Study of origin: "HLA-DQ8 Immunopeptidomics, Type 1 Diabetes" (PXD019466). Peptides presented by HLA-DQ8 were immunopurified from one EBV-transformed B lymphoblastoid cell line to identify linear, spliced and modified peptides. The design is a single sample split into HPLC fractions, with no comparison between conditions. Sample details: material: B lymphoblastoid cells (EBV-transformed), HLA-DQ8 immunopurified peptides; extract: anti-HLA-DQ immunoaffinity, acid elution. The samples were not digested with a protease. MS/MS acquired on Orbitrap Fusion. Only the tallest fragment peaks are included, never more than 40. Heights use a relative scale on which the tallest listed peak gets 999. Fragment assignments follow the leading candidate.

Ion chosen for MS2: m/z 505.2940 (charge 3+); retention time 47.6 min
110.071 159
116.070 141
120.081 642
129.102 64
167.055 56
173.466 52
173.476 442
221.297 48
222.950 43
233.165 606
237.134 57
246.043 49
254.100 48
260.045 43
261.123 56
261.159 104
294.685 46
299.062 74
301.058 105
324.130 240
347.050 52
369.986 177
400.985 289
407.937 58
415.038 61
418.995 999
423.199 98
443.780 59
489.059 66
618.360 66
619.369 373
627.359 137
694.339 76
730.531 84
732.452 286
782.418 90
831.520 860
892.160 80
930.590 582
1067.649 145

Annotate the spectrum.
{"110.071": "imm. H", "116.070": "y1", "120.081": "imm. F", "233.165": "a2", "237.134": "internal HV", "261.159": "b2", "324.130": "internal EGH", "423.199": "internal EGHV", "618.360": "y11-H2O++", "619.369": "y5", "627.359": "y11++", "732.452": "y6", "782.418": "b7", "831.520": "y7", "930.590": "y8", "1067.649": "y9"}

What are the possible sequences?
1) FIEGHVVIPRIHP 0.99

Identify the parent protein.
CD44 antigen (CD44, P16070), residues 81 to 93.

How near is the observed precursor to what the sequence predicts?
The calculated value is m/z 505.2928, and the resulting error is +2.4 ppm.